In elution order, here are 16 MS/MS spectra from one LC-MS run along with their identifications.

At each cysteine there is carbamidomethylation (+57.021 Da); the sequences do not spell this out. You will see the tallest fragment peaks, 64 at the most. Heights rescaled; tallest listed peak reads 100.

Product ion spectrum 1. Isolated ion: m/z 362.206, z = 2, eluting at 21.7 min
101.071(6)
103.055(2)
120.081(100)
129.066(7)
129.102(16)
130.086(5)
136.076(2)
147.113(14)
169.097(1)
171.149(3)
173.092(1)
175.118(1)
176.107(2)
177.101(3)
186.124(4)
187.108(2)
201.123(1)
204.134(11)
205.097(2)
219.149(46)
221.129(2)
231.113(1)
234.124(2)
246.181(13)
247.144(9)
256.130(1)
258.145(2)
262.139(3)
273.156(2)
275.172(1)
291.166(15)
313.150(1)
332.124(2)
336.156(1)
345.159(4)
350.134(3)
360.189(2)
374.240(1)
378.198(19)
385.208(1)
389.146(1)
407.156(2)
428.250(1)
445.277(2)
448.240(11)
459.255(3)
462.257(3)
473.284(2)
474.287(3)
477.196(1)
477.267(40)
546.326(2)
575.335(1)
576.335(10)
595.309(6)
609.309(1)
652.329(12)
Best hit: FVVSSGK
Reliability: 0.99
Molecular formula: C33H54N8O10; Protein's organism: Marchantia polymorpha; Neutral mass: 722.397 Da
Fragment matches: 120.081 immonium F, 129.102 y1-H2O, 130.086 y1-NH3, 147.113 y1, 186.124 y2-H2O, 187.108 y2-NH3, 204.134 y2, 219.149 a2, 247.144 b2, 273.156 y3-H2O, 291.166 y3, 360.189 y4-H2O, 378.198 y4, 459.255 y5-H2O, 477.267 y5, 576.335 y6

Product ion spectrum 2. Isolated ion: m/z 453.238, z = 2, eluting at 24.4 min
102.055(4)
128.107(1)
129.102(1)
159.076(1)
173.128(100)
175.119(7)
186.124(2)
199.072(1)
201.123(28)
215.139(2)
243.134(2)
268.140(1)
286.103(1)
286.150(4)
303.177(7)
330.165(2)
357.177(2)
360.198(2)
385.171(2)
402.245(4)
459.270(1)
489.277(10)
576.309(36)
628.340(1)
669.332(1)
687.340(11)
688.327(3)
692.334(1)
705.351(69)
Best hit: SLESSVQR
Reliability: 0.99
Molecular formula: C36H64N12O15; Neutral mass: 904.461 Da
Fragment matches: 102.055 immonium E, 173.128 a2, 175.119 y1, 201.123 b2, 215.139 internal LE-CO, 243.134 internal LE, 286.150 y2-NH3, 303.177 y2, 330.165 b3, 402.245 y3, 489.277 y4, 576.309 y5, 687.340 y6-H2O, 688.327 y6-NH3, 705.351 y6

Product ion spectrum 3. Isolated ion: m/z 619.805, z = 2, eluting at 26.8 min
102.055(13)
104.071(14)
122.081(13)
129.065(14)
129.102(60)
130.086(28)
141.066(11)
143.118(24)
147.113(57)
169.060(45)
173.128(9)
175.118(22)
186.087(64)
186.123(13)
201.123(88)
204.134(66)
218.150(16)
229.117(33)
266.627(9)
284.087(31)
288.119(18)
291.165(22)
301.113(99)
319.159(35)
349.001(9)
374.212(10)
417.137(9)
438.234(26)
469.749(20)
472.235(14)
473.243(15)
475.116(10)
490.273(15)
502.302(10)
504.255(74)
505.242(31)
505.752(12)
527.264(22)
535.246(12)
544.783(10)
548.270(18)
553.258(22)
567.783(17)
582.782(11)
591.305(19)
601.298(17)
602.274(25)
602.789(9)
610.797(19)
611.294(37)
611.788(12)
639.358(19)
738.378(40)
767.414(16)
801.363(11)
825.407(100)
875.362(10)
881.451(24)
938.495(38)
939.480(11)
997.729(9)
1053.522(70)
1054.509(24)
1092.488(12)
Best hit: GQDLSGKDFSGK
Reliability: 0.99
Molecular formula: C52H83N15O20; Protein's organism: Marchantia polymorpha; Neutral mass: 1237.595 Da
Fragment matches: 129.102 y1-H2O, 130.086 y1-NH3, 147.113 y1, 169.060 b2-NH3, 173.128 internal LS-CO, 186.087 b2, 186.123 y2-H2O, 201.123 internal LS, 204.134 y2, 229.117 internal DL, 284.087 b3-NH3, 291.165 y3, 301.113 b3, 438.234 y4, 469.749 y9++, 527.264 y10++, 535.246 y5-H2O, 553.258 y5, 582.782 y11-NH3++, 610.797 precursor-H2O++, 611.294 precursor-NH3++, 738.378 y7, 801.363 b8, 825.407 y8, 938.495 y9, 1053.522 y10, 1092.488 b11

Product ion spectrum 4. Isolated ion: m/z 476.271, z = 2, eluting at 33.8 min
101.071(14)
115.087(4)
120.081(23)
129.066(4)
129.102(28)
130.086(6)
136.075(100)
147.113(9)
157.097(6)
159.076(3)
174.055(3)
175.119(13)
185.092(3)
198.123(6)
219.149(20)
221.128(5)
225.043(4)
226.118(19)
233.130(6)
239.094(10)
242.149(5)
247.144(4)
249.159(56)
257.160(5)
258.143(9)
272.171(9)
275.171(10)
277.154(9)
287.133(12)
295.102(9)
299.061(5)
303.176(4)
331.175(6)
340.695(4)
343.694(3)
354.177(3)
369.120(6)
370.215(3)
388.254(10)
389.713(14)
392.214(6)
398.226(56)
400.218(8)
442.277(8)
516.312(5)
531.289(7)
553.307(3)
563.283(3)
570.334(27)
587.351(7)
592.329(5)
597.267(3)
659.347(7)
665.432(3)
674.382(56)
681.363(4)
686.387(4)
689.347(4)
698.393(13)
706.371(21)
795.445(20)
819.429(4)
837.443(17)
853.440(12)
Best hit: GVPQQGLPR
Reliability: 0.95
Molecular formula: C41H70N14O12; Neutral mass: 950.527 Da
Fragment matches: 101.071 immonium Q, 129.102 a2, 157.097 b2, 175.119 y1, 272.171 y2, 354.177 internal PQQ, 389.713 y7-NH3++, 398.226 y7++, 442.277 y4, 553.307 y5-NH3, 570.334 y5, 681.363 y6-NH3, 698.393 y6, 795.445 y7
Probably mixed in: LYSAQLQK, 2+, precursor 475.77. Ions: 147.113 y1, 275.171 y2, 277.154 b2, 388.254 y3, 516.312 y4, 563.283 b5, 587.351 y5, 674.382 y6, 837.443 y7

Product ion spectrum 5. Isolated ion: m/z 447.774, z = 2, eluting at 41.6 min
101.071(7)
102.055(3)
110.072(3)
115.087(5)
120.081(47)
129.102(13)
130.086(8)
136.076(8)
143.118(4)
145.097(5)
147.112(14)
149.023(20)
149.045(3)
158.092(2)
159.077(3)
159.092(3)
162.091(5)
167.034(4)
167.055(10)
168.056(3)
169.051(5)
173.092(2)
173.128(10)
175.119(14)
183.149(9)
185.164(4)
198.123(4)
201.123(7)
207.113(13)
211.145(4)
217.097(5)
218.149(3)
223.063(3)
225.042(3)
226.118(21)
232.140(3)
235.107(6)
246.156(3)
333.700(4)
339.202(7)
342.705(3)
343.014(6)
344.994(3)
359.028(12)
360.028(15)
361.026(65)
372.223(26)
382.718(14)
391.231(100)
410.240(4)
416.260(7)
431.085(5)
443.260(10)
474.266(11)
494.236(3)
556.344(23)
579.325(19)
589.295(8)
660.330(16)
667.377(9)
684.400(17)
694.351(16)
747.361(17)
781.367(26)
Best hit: IPQLAPGAK
Reliability: 0.99
Molecular formula: C41H71N11O11; Neutral mass: 893.533 Da
Fragment matches: 101.071 immonium Q, 129.102 y1-H2O, 130.086 y1-NH3, 147.112 y1, 183.149 a2, 201.123 y2-NH3, 211.145 b2, 218.149 y2, 226.118 internal APG, 339.202 b3, 342.705 y7++, 372.223 y4, 382.718 y8-NH3++, 391.231 y8++, 410.240 internal PQLA, 443.260 y5, 556.344 y6, 667.377 y7-NH3, 684.400 y7

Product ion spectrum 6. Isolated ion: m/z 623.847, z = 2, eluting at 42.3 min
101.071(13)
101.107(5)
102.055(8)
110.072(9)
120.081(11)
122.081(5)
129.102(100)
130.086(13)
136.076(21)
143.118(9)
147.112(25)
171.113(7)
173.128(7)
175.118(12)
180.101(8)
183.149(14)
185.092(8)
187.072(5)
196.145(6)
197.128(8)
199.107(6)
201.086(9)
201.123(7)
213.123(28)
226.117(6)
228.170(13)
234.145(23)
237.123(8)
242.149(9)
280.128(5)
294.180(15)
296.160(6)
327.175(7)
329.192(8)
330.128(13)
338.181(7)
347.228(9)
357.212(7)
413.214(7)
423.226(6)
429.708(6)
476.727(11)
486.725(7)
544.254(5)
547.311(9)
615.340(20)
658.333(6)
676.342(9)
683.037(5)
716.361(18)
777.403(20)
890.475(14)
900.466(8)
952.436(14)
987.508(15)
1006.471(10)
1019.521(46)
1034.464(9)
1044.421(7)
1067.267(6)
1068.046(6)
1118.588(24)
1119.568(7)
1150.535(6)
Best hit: KVEITEAELSK
Reliability: 0.99
Molecular formula: C54H95N13O20; Neutral mass: 1245.679 Da
Fragment matches: 101.107 a1, 102.055 immonium E, 129.102 y1-H2O, 130.086 y1-NH3, 147.112 y1, 228.170 b2, 234.145 y2, 330.128 internal EAE, 347.228 y3, 357.212 b3, 547.311 y5, 615.340 precursor-NH3++, 658.333 y6-H2O, 676.342 y6, 777.403 y7, 890.475 y8, 900.466 b8, 1019.521 y9, 1118.588 y10

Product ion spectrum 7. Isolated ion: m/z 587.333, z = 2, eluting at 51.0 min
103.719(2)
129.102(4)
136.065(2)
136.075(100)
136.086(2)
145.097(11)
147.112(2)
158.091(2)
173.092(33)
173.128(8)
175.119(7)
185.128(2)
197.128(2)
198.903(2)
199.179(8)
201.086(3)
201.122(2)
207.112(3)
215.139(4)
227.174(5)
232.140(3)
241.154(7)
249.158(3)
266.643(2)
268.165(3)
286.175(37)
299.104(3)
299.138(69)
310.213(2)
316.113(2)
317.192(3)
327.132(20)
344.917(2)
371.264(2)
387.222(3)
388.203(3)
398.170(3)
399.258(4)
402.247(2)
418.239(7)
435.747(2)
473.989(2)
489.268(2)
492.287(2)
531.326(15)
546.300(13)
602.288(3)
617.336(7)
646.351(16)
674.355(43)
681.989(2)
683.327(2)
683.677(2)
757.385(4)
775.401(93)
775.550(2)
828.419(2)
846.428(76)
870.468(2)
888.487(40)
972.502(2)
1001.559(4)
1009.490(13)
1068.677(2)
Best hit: TAIITGAGSGIGR
Reliability: 0.99
Molecular formula: C49H88N16O17; Protein's organism: Marchantia polymorpha; Neutral mass: 1172.651 Da
Fragment matches: 145.097 a2, 158.091 y1-NH3, 173.092 b2, 175.119 y1, 185.128 internal AI, 197.128 internal IT-H2O, 199.179 internal II-CO, 215.139 internal IT, 227.174 internal II, 232.140 y2, 268.165 b3-H2O, 286.175 b3, 371.264 a4, 388.203 y9++, 399.258 b4, 402.247 y4, 435.747 y10-H2O++, 492.287 y11-H2O++, 546.300 y6, 617.336 y7, 674.355 y8, 757.385 y9-H2O, 775.401 y9, 870.468 y10-H2O, 888.487 y10, 1001.559 y11
Probably mixed in: YYAEDLTAAR, 2+, precursor 586.78. Ions: 317.192 y3, 327.132 b2, 398.170 b3, 418.239 y4, 531.326 y5, 646.351 y6, 846.428 y8, 1009.490 y9

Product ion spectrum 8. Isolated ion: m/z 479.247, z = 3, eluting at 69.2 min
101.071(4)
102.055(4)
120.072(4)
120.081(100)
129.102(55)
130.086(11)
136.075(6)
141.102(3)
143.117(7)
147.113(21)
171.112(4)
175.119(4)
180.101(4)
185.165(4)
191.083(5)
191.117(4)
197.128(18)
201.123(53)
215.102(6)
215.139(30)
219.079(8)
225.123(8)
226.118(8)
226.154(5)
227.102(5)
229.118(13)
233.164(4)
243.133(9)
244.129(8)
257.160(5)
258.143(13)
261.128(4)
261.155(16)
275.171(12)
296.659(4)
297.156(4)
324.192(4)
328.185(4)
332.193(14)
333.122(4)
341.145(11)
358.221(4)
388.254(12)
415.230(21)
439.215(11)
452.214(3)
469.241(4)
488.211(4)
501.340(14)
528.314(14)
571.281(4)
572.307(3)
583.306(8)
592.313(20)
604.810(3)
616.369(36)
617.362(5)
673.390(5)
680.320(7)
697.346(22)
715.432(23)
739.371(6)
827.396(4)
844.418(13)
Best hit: DLKPENFLM[Oxidation]ANK
Reliability: 0.99
Molecular formula: C63H102N16O20S; Protein's organism: Marchantia polymorpha; Neutral mass: 1434.719 Da
Fragment matches: 102.055 immonium E, 120.081 immonium F, 129.102 y1-H2O, 130.086 y1-NH3, 147.113 y1, 191.083 internal M[Oxidation]A-CO, 201.123 a2, 219.079 internal M[Oxidation]A, 226.154 internal KP, 227.102 internal PE, 229.118 b2, 244.129 y2-NH3, 261.128 internal LM[Oxidation], 261.155 y2, 296.659 y5++, 332.193 y3, 333.122 internal M[Oxidation]AN, 341.145 internal PEN, 415.230 y4-CH4SO, 469.241 internal KPEN, 488.211 internal PENF, 528.314 y5-CH4SO, 583.306 b5, 592.313 y5, 680.320 b6-NH3, 697.346 b6, 739.371 y6, 827.396 b7-NH3, 844.418 b7

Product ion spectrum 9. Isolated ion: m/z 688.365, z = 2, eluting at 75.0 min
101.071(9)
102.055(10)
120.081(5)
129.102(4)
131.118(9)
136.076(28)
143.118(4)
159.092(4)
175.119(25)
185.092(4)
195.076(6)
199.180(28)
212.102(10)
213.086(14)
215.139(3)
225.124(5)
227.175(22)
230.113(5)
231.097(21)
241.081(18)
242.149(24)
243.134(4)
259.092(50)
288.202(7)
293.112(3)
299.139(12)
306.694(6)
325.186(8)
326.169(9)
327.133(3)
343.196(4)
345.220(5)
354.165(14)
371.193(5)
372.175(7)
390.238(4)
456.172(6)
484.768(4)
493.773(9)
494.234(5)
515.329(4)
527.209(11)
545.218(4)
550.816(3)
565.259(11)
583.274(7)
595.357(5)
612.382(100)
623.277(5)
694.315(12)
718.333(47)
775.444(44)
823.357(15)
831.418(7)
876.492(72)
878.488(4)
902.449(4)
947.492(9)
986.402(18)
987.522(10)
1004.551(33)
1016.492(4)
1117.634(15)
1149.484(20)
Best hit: EELQTYPNLLR
Reliability: 0.99
Molecular formula: C61H98N16O20; Neutral mass: 1374.715 Da
Fragment matches: 101.071 immonium Q, 102.055 a1, 136.076 immonium Y, 175.119 y1, 199.180 internal LL-CO, 212.102 internal PN, 215.139 internal EL-CO, 225.124 internal EL-H2O, 227.175 internal LL, 230.113 internal QT, 231.097 a2, 241.081 b2-H2O, 242.149 internal LQ, 243.134 internal EL, 259.092 b2, 288.202 y2, 306.694 y5++, 325.186 internal PNL, 343.196 internal LQT, 354.165 b3-H2O, 371.193 internal ELQ, 372.175 b3, 493.773 y8-H2O++, 515.329 y4, 583.274 b5-H2O, 595.357 y5-NH3, 612.382 y5, 775.444 y6, 876.492 y7, 987.522 y8-NH3, 1004.551 y8, 1117.634 y9

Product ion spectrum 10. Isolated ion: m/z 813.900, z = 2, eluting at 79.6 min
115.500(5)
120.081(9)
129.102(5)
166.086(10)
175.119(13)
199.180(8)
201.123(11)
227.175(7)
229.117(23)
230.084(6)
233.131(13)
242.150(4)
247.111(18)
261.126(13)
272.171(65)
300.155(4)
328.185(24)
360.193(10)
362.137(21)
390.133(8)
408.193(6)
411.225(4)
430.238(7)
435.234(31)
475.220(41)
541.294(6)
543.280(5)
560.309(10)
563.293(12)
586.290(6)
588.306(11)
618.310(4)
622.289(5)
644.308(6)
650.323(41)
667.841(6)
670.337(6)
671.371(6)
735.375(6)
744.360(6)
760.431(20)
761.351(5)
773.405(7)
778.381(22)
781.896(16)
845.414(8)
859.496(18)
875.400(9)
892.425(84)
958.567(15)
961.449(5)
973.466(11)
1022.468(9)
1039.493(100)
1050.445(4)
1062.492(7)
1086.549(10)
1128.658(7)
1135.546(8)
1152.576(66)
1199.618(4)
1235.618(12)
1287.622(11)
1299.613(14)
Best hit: LDVM[Oxidation]LFNQSQYPR
Reliability: 0.99
Molecular formula: C72H111N19O22S; Protein's organism: Marchantia polymorpha; Neutral mass: 1625.785 Da
Fragment matches: 120.081 immonium F, 175.119 y1, 201.123 a2, 229.117 b2, 233.131 internal M[Oxidation]L-CO, 247.111 internal VM[Oxidation], 261.126 internal M[Oxidation]L, 272.171 y2, 328.185 b3, 360.193 internal VM[Oxidation]L, 362.137 internal DVM[Oxidation], 408.193 internal M[Oxidation]LF, 411.225 b4-CH4SO, 435.234 y3, 475.220 b4, 560.309 a5, 563.293 y4, 588.306 b5, 650.323 y5, 671.371 b6-CH4SO, 735.375 b6, 761.351 y6-NH3, 778.381 y6, 781.896 precursor-CH4SO++, 875.400 y7-NH3, 892.425 y7, 1022.468 y8-NH3, 1039.493 y8, 1135.546 y9-NH3, 1152.576 y9, 1235.618 y10-CH4SO, 1299.613 y10

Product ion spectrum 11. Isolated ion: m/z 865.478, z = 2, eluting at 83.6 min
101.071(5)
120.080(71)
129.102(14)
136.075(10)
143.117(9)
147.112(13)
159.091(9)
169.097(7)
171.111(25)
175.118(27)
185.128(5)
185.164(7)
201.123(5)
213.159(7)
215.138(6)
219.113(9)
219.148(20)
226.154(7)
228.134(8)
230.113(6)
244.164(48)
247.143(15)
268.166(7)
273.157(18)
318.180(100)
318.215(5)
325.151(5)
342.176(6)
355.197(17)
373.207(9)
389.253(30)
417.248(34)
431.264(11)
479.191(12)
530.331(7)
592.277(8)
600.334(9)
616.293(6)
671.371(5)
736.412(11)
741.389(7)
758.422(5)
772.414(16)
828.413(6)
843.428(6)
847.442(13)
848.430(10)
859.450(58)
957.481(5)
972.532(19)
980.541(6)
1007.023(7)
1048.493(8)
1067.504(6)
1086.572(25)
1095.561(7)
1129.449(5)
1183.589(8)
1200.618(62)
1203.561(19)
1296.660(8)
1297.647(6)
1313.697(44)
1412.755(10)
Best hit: VAFVINNISTANLEPK
Reliability: 0.99
Molecular formula: C78H128N20O24; Protein's organism: Marchantia polymorpha; Neutral mass: 1728.941 Da
Fragment matches: 120.080 immonium F, 129.102 y1-H2O, 143.117 a2, 147.112 y1, 171.111 b2, 185.164 internal VI-CO, 201.123 internal IS, 213.159 internal VI, 219.113 internal AF, 219.148 internal FV-CO, 226.154 y2-H2O, 228.134 internal IN, 244.164 y2, 247.143 internal FV, 318.180 b3, 342.176 internal INN, 355.197 y3-H2O, 373.207 y3, 389.253 a4, 417.248 b4, 431.264 internal AFVI, 530.331 b5, 600.334 y5, 671.371 y6, 741.389 b7-NH3, 758.422 b7, 772.414 y7, 859.450 y8, 972.532 y9, 1086.572 y10, 1183.589 y11-NH3, 1200.618 y11, 1296.660 y12-NH3, 1313.697 y12, 1412.755 y13

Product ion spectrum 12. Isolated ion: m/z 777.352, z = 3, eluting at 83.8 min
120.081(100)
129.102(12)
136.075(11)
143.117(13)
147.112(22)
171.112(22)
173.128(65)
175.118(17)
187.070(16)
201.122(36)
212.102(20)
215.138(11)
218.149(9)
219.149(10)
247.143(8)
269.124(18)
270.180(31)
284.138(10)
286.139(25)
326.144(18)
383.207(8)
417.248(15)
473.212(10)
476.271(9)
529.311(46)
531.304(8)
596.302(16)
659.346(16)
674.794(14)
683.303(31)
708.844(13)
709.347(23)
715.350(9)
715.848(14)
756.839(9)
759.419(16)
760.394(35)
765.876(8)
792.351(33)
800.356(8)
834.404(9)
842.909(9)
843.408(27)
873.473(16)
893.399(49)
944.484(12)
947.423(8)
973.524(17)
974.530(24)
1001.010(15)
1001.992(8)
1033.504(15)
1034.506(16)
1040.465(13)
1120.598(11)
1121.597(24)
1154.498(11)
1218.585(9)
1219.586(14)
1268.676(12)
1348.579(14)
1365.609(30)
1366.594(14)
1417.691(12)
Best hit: TVADGTCLFPNNFTGCEDLAK
Reliability: 0.90
Molecular formula: C99H152N26O35S2; Protein's organism: Marchantia polymorpha; Neutral mass: 2329.034 Da
Fragment matches: 120.081 immonium F, 129.102 y1-H2O, 147.112 y1, 173.128 a2, 201.122 b2, 218.149 y2, 326.144 internal PNN, 473.212 internal FPNN, 674.794 y12-NH3++, 683.303 y12++, 756.839 y13++, 792.351 y7, 800.356 b8-H2O, 893.399 y8, 947.423 b9-H2O, 1040.465 y9, 1154.498 y10, 1348.579 y12-NH3, 1365.609 y12
Probably mixed in: GEVFFGQNVVSEIK, 2+, precursor 776.90. Ions: 187.070 b2, 286.139 b3, 476.271 y4, 973.524 y9, 1120.598 y10

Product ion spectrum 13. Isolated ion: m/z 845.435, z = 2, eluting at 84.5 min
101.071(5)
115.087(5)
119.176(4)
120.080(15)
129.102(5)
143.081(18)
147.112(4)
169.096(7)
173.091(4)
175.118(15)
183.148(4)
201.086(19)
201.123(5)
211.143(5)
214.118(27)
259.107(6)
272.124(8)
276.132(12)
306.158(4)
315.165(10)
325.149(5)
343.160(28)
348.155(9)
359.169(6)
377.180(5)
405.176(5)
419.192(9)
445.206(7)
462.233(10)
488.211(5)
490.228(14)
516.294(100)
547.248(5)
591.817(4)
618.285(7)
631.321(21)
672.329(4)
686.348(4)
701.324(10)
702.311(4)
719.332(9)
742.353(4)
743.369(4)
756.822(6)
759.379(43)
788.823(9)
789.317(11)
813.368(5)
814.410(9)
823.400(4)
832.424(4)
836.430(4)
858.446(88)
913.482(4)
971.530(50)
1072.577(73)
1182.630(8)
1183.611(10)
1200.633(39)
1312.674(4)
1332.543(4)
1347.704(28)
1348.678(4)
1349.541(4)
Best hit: AAAEFQTIVQDPLMR
Reliability: 0.99
Molecular formula: C74H120N20O23S; Protein's organism: Marchantia polymorpha; Neutral mass: 1688.855 Da
Fragment matches: 101.071 immonium Q, 115.087 a2, 120.080 immonium F, 143.081 b2, 173.091 internal AE-CO, 175.118 y1, 183.148 internal PL-CO, 201.086 internal AE, 211.143 internal PL, 214.118 b3, 272.124 internal AAE, 276.132 internal FQ, 306.158 y2, 315.165 a4, 325.149 b4-H2O, 343.160 b4, 348.155 internal AEF, 359.169 internal FQT-H2O, 377.180 internal FQT, 405.176 internal EFQ, 419.192 internal AAEF, 462.233 a5, 490.228 b5, 516.294 y4, 591.817 y10-H2O++, 618.285 b6, 631.321 y5, 701.324 b7-H2O, 702.311 b7-NH3, 719.332 b7, 742.353 y6-NH3, 759.379 y6, 814.410 b8-H2O, 832.424 b8, 836.430 precursor-H2O++, 858.446 y7, 913.482 b9-H2O, 971.530 y8, 1072.577 y9, 1182.630 y10-H2O, 1183.611 y10-NH3, 1200.633 y10, 1347.704 y11

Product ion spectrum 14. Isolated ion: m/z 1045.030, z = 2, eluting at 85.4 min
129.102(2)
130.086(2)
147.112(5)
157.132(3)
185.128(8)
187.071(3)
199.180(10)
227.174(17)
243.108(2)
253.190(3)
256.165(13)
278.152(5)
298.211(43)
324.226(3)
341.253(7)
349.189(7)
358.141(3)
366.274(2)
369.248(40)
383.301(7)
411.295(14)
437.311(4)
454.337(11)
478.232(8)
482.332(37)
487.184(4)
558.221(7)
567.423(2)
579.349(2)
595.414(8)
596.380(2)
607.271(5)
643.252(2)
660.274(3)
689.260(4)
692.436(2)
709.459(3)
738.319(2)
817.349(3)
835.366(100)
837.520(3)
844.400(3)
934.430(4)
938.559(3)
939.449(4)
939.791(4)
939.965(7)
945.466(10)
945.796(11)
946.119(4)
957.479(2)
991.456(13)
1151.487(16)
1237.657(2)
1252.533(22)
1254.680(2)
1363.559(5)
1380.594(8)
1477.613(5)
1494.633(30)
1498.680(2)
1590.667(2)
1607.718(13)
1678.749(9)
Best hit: LIALAINQTCGVPMEEAMK
Reliability: 0.99
Molecular formula: C89H153N23O28S3; Neutral mass: 2088.045 Da
Fragment matches: 129.102 y1-H2O, 130.086 y1-NH3, 147.112 y1, 157.132 internal IA-CO, 185.128 internal IA, 199.180 a2, 227.174 b2, 243.108 internal NQ, 256.165 internal ALA, 278.152 y2, 298.211 b3, 349.189 y3, 358.141 internal PME, 369.248 internal IALA, 383.301 a4, 411.295 b4, 454.337 a5, 478.232 y4, 482.332 b5, 487.184 internal PMEE, 558.221 internal PMEEA, 567.423 a6, 595.414 b6, 607.271 y5, 689.260 internal PMEEAM, 692.436 b7-NH3, 709.459 b7, 738.319 y6, 817.349 y7-H2O, 835.366 y7, 837.520 b8, 934.430 y8, 938.559 b9, 991.456 y9, 1151.487 y10, 1237.657 b12-NH3, 1252.533 y11, 1254.680 b12, 1363.559 y12-NH3, 1380.594 y12, 1477.613 y13-NH3, 1494.633 y13, 1607.718 y14, 1678.749 y15

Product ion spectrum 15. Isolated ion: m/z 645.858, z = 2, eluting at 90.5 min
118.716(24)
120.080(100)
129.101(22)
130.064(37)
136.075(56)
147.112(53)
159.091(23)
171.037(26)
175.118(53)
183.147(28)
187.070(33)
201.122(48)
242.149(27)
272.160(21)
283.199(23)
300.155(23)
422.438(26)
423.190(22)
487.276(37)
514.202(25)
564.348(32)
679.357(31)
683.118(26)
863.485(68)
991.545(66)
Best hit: DAIQALDLLYR
Reliability: 0.98
Molecular formula: C58H95N15O18; Neutral mass: 1289.701 Da
Fragment matches: 136.075 immonium Y, 175.118 y1, 187.070 b2, 242.149 internal IQ, 272.160 a3, 300.155 b3, 487.276 y8-H2O++, 564.348 y4, 863.485 y7, 991.545 y8

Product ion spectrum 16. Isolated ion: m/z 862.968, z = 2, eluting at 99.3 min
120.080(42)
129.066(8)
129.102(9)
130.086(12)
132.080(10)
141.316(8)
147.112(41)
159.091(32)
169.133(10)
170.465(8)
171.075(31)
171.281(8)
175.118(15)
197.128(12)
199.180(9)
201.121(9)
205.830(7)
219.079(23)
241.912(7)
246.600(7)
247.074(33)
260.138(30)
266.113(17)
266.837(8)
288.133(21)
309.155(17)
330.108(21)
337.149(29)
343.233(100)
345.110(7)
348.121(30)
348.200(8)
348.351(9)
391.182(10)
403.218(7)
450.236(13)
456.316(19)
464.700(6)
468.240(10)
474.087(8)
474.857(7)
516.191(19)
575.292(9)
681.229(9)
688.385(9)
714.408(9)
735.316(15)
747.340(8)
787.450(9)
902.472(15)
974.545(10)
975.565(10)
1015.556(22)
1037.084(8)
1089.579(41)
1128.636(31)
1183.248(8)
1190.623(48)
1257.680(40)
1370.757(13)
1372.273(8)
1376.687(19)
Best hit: EGPALELLDVILADEK
Reliability: 0.99
Molecular formula: C77H129N17O27; Protein's organism: Marchantia polymorpha; Neutral mass: 1723.921 Da
Fragment matches: 129.102 y1-H2O, 130.086 y1-NH3, 147.112 y1, 266.113 b3-H2O, 337.149 b4-H2O, 391.182 y3, 450.236 b5-H2O, 468.240 b5, 575.292 y5, 688.385 y6, 787.450 y7, 902.472 y8, 1015.556 y9, 1128.636 y10, 1257.680 y11, 1370.757 y12

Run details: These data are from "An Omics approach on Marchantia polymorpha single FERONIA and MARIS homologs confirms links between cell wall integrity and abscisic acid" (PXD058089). In terms of species, the sample is from Marchantia polymorpha. Recorded for this sample: run type: fraction series; material: thallus with rhizoids; pooled conditions: Tak-1, Tak-2, Mpfer-1, Mpmri-1; extract: strong cation exchange fractionation; fraction: SCX fraction 6. Digested with trypsin. The instrument was Q Exactive Plus, and the fragmentation method was HCD.